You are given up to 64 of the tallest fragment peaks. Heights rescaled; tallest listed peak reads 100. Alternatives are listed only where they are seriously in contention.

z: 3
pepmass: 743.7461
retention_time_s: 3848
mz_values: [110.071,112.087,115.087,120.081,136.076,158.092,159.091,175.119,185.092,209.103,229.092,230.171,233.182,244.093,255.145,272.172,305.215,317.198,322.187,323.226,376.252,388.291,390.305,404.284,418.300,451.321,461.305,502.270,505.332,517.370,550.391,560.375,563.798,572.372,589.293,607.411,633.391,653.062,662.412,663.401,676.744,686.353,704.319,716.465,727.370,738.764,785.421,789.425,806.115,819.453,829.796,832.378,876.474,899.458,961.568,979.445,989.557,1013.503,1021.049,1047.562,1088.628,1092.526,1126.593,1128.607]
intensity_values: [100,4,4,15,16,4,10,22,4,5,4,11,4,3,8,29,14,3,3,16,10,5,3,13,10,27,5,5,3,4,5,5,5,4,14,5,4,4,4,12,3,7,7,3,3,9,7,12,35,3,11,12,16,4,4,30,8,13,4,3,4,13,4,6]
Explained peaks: 451.321 [y1 +K(tmtpro)]; 663.401 [y3 +PD]; 686.353 [b3 +(tmtpro)-YSM]; 785.421 [b4 +V]; 899.458 [b6 +GG]; 1013.503 [b7 +N]; 1126.593 [b8 +L]; 136.076 [Imm-Y]; 305.215 [tag ion]
Best candidate: (tmtpro)-YSMVGGNLVINNPDK(tmtpro) (very likely)
Modifications: a TMTpro tag on the N-terminus and a TMTpro tag on K15; Calculated mass: 2228.2120 Da; Intensity explained: 16%; Backbone bonds with an ion: 7 of 14; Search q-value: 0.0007; Protein match: Contactin-1 (CNTN1, Q12860); Species: Homo sapiens; Neutral mass: 2228.216 Da

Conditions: Biological source: Homo sapiens. Experimental condition: material: cells. enzyme=trypsin. Frag. method: HCD.